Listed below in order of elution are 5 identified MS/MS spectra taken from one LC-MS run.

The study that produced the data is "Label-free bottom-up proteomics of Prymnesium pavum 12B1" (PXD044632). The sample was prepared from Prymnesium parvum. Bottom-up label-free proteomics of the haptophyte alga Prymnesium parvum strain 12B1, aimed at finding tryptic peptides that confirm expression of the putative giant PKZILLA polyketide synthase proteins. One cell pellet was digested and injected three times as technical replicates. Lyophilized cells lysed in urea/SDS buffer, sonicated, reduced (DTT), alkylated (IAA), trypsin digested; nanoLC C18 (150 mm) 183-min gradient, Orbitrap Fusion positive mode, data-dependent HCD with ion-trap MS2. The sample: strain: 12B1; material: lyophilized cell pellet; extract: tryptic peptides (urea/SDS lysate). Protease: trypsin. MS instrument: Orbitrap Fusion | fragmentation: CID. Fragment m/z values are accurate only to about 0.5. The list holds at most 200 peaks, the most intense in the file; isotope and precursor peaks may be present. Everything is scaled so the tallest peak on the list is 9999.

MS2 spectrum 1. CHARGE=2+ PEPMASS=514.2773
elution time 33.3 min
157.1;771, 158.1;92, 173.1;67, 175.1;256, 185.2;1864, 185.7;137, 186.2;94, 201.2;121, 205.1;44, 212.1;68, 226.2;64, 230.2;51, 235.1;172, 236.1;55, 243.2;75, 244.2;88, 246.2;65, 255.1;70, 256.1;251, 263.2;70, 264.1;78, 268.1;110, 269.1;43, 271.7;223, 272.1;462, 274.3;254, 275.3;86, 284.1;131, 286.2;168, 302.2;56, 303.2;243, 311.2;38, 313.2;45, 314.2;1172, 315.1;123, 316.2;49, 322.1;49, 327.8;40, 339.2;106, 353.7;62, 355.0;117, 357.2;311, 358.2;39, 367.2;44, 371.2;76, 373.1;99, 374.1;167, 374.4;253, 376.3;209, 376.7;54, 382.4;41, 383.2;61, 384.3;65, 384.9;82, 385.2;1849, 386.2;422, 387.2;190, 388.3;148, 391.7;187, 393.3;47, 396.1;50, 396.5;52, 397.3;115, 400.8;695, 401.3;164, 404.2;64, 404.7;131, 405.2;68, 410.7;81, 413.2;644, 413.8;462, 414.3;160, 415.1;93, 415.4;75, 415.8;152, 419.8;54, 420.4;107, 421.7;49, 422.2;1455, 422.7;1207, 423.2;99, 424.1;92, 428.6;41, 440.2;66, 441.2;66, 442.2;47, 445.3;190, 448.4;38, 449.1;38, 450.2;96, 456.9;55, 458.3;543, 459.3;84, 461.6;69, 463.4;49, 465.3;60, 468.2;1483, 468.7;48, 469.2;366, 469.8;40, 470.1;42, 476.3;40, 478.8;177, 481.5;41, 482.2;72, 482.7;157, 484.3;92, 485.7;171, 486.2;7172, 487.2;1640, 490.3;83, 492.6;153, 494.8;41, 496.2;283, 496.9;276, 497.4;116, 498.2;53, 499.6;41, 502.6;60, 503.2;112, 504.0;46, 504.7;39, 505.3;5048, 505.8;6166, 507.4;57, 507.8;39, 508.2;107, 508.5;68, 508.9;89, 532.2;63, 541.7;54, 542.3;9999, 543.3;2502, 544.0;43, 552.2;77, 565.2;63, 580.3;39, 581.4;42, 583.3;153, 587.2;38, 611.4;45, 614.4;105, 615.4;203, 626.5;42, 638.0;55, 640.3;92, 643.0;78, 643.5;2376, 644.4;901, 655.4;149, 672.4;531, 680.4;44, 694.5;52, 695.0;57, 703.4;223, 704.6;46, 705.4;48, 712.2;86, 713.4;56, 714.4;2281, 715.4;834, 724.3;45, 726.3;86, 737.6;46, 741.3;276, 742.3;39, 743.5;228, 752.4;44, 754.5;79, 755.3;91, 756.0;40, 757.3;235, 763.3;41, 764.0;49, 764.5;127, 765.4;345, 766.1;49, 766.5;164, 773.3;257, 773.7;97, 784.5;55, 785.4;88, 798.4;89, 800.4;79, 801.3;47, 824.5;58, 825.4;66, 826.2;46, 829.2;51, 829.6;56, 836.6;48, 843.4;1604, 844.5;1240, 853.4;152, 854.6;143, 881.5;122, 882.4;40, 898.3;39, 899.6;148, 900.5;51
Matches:
  ALEATPGNVR (prob. 99%)
Chemical formula: C43H74N14O15; Protein match: K Homology domain-containing protein (AB1Y20_013767, A0AB34IGE5); Stretches of unproven order: A1-L2, P6-N8
Peaks accounted for: 542.3 [y5]; 486.2 [b5]; 505.3 [p-H2O 2+]; 543.3 [y5 M+1]; 643.5 [y6]; 714.4 [y7]; 185.2 [b2]; 385.2 [b4]; 487.2 [b5 M+1]; 843.4 [y8]; 468.2 [b5-H2O]; 422.2 [y8 2+]; 314.2 [b3]; 644.4 [y6 M+1]; 715.4 [y7 M+1]; 458.3 [a5]; 386.2 [b4 M+1]; 357.2 [a4]; 175.1 [y1]; 274.3 [y2]; 271.7 [y5 2+]

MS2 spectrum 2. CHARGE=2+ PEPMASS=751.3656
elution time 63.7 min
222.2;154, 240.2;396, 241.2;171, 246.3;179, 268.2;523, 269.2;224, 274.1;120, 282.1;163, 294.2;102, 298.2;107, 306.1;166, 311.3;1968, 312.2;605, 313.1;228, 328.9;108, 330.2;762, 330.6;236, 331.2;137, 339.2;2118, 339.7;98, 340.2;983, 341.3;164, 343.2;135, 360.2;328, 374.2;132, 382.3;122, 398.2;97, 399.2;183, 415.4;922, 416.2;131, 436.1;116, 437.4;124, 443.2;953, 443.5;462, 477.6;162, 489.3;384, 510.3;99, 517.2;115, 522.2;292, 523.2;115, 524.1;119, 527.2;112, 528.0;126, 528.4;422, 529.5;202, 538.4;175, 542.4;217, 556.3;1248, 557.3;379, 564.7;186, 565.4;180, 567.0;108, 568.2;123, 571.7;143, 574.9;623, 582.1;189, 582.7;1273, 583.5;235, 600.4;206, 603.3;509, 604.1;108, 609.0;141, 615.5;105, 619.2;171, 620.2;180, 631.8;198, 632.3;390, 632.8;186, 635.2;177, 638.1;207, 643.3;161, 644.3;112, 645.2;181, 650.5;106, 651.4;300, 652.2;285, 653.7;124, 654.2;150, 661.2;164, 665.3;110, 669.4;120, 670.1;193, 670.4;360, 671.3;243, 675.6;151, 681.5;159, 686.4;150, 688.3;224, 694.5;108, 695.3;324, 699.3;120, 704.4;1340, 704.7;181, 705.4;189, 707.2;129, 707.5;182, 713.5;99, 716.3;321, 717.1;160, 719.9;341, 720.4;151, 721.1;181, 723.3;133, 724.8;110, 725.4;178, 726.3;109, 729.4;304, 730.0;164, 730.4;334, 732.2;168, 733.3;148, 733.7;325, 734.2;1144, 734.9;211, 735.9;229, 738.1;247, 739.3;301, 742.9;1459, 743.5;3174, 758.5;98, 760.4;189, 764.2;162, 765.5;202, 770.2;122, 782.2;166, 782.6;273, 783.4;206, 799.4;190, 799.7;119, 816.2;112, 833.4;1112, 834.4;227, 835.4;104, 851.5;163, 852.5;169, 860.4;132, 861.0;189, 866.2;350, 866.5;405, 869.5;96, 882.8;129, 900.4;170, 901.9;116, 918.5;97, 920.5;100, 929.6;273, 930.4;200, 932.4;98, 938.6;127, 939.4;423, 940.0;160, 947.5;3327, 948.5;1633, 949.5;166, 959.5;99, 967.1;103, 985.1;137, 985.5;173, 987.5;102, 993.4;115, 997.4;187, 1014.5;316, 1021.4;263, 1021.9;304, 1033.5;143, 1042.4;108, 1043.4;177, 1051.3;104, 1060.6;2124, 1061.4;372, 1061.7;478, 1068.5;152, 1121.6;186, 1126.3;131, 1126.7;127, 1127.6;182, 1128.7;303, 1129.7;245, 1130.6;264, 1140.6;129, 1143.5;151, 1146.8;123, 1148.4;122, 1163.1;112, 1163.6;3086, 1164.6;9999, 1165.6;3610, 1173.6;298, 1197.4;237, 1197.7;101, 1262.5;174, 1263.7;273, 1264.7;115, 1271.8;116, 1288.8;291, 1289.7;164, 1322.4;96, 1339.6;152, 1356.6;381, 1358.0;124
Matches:
  APAVPQSLSESEMR (prob. 90%)
Chemical formula: C62H104N18O23S; Protein match: PDZ domain-containing protein (AB1Y20_000317, A0AB34K522); Stretches of unproven order: A1-A3, P5-E10, S11-R14
Peaks accounted for: 1163.6 [y10]; 339.2 [b4]; 311.3 [a4]; 582.7 [y10 2+]; 833.4 [b9-H2O or y7-H2O]; 240.2 [b3]; 522.2 [y4]; 523.2 [y4 M+1]

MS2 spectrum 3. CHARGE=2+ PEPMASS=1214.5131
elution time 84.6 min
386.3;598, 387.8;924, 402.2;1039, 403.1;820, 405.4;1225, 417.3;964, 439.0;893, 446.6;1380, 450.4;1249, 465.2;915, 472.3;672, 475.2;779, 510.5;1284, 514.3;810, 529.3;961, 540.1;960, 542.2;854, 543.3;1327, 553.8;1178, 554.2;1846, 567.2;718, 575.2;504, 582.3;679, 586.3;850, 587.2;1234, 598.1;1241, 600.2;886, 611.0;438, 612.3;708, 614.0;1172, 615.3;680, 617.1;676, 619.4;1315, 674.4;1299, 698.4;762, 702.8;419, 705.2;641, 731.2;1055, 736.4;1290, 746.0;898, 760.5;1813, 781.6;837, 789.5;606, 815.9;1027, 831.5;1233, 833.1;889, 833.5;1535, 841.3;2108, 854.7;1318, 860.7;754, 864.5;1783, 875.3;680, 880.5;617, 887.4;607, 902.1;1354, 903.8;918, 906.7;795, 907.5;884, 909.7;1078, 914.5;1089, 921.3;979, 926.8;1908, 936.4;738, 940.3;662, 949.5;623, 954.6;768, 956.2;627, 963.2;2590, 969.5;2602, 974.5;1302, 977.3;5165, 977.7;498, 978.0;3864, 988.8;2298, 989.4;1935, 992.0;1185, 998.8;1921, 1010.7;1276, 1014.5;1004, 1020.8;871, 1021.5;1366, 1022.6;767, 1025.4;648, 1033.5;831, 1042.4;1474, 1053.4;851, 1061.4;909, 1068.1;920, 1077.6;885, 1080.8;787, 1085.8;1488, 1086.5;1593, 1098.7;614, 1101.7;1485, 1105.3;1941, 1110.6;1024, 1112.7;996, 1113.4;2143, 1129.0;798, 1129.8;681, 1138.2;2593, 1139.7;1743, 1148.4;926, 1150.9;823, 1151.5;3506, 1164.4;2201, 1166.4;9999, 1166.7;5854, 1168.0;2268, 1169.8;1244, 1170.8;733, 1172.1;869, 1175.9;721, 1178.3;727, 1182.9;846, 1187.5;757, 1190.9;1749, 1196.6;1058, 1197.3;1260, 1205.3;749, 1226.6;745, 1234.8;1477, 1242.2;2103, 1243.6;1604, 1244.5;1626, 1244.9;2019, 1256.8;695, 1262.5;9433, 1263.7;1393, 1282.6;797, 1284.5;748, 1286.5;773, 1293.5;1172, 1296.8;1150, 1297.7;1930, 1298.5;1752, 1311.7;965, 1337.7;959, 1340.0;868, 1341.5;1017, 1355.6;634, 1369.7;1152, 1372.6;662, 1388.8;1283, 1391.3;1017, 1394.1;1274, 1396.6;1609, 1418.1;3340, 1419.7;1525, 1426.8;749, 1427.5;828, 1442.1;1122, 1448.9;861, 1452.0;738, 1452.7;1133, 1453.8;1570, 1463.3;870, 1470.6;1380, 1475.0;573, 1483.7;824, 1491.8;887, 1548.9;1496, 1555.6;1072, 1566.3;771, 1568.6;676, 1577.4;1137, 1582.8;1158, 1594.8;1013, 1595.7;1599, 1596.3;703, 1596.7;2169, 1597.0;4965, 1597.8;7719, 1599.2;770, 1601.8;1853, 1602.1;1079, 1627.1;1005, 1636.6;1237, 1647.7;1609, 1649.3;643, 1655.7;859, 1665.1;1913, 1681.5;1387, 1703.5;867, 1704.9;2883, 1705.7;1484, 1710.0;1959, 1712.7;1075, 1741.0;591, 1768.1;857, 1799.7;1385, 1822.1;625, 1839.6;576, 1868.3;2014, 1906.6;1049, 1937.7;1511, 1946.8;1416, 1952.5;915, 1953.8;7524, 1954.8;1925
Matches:
  SASAASPGSGSEAAMPDMSEMSLEK (prob. 90%)
Chemical formula: C96H158N26O41S3; Protein match: Uncharacterized protein (AB1Y20_006660, A0AB34J0Z0); Stretches of unproven order: S1-S6, P7-G8, P16-D17, M18-S19, E20-K25
Peaks accounted for: 1166.4 [y10]; 1262.5 [b15]; 1953.8 [y19]; 977.3 [y19 2+]; 1113.4 [b14-H2O]; 989.4 [b12]; 1297.7 [y11]; 1954.8 [y19 M+1]; 554.2 [b7-H2O]; 1298.5 [y11 M+1]; 1244.5 [b15-H2O]; 1042.4 [b13-H2O]; 1263.7 [b15 M+1]; 1799.7 [y17]; 736.4 [y6]; 1712.7 [y16]; 1341.5 [b16-H2O]; 1655.7 [y15]; 475.2 [b6]; 954.6 [y8]; 698.4 [b9-H2O]; 936.4 [y8-H2O]; 1568.6 [y14]

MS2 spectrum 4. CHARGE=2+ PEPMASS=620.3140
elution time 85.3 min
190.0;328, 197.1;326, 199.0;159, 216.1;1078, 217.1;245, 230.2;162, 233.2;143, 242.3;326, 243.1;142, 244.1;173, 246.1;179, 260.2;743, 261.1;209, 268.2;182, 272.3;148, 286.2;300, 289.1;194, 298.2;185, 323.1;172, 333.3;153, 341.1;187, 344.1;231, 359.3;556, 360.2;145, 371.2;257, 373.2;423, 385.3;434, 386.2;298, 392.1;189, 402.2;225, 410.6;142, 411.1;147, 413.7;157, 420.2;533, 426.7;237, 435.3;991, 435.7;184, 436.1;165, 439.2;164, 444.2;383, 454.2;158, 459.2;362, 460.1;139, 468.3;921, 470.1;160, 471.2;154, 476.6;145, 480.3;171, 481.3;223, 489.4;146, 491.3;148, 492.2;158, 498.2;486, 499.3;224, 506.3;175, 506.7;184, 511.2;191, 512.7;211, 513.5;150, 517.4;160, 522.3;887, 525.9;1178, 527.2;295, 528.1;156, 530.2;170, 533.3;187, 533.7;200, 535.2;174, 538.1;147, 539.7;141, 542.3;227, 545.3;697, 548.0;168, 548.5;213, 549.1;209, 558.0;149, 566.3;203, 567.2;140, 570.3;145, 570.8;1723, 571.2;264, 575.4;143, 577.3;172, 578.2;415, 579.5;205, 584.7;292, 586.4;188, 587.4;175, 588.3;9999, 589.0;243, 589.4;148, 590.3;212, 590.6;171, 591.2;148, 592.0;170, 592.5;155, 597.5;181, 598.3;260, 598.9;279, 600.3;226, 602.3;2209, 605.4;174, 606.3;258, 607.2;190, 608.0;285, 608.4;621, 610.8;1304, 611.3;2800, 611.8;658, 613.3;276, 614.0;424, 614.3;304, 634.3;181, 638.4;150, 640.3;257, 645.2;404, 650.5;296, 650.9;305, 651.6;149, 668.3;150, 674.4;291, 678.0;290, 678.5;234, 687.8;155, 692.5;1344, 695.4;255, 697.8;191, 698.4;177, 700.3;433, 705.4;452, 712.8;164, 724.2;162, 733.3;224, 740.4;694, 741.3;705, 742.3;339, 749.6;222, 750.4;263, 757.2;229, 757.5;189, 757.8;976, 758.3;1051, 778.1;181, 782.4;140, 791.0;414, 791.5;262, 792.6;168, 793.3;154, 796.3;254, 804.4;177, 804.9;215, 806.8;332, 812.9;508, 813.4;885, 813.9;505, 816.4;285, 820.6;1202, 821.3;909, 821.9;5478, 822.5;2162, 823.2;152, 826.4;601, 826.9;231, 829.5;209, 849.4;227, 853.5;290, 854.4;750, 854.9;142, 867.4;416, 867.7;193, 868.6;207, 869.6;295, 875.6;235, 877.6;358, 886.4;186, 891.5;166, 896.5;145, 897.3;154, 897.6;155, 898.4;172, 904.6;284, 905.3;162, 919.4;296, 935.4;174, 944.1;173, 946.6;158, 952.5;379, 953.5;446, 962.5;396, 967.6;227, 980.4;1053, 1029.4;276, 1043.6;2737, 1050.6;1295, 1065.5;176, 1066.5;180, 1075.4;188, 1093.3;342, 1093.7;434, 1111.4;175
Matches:
  (ac)-M(ox)DDKFTALLK (prob. 99%)
Chemical formula: C55H90N12O18S; Protein match: Adenylyl cyclase-associated protein (AB1Y20_016972, A0AB34ICX8); Stretches of unproven order: L9-K10
Peaks accounted for: 611.3 [p-H2O 2+]; 692.5 [y6]; 1050.6 [y9]; 820.6 [y7]; 525.9 [y9 2+]; 980.4 [b8]; 468.3 [y8 2+]; 260.2 [y2]; 545.3 [y5]; 420.2 [b3]; 373.2 [y3]; 867.4 [b7]; 962.5 [b8-H2O]; 190.0 [b1]; 674.4 [y6-H2O]; 796.3 [b6]; 849.4 [b7-H2O]

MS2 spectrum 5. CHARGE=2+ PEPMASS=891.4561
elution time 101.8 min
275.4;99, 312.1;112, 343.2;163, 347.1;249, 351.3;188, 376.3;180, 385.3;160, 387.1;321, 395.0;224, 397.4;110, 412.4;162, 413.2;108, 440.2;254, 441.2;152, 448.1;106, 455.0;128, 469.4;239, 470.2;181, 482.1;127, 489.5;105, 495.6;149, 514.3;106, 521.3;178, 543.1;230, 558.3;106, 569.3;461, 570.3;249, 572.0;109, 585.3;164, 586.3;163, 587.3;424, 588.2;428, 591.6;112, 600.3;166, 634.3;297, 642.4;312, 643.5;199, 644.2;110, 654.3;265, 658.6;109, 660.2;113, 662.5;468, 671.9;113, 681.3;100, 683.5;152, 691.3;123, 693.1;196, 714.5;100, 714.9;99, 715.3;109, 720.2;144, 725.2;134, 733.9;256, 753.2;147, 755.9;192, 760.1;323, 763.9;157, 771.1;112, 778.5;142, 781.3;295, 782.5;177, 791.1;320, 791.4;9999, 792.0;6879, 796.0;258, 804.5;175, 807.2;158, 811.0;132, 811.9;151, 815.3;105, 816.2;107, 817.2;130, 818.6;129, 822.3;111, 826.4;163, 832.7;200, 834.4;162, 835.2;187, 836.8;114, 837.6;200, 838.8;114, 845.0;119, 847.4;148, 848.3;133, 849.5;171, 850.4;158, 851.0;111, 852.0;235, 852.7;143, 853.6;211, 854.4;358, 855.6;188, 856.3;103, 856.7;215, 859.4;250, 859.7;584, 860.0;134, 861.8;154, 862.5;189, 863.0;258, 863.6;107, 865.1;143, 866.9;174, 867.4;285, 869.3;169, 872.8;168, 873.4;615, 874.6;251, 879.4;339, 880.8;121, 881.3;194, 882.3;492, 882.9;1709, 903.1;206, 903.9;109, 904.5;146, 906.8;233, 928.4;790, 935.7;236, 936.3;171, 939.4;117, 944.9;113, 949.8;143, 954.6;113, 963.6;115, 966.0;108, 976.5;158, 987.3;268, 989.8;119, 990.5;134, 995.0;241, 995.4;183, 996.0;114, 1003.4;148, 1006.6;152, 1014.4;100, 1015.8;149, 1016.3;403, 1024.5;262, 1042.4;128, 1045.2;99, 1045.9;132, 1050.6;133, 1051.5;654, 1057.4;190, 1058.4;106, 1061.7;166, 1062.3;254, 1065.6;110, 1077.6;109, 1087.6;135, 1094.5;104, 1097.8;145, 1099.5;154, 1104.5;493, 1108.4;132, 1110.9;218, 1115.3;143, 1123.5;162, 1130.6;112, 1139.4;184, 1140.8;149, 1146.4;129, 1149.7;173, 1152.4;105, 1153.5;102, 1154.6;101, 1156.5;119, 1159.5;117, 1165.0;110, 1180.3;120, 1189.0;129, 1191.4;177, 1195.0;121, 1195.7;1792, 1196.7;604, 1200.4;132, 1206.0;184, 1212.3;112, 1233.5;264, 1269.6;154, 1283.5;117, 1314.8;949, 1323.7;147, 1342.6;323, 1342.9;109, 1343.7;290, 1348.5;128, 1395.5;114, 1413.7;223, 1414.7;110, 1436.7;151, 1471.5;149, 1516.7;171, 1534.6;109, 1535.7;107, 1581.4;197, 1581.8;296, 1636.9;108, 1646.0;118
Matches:
  TVPAAM(ox)PGIFFLSGETK (prob. 99%)
Chemical formula: C82H128N18O24S; Protein match: fructose-bisphosphate aldolase (AB1Y20_017193, A0AB34IAX9); Stretches of unproven order: T1-V2, P3-A4, P7-I9, L12-K17
Peaks accounted for: 791.4 [y15 2+]; 1195.7 [y11]; 928.4 [y8]; 1196.7 [y11 M+1]; 569.3 [b6-H2O]; 587.3 [b6]; 854.4 [b9]; 1342.6 [y12]; 634.3 [y6]; 1581.8 [y15]; 781.3 [y7]; 1024.5 [y9-NH3]; 440.2 [b5]; 1413.7 [y13]; 855.6 [b9 M+1]; 1414.7 [y13 M+1]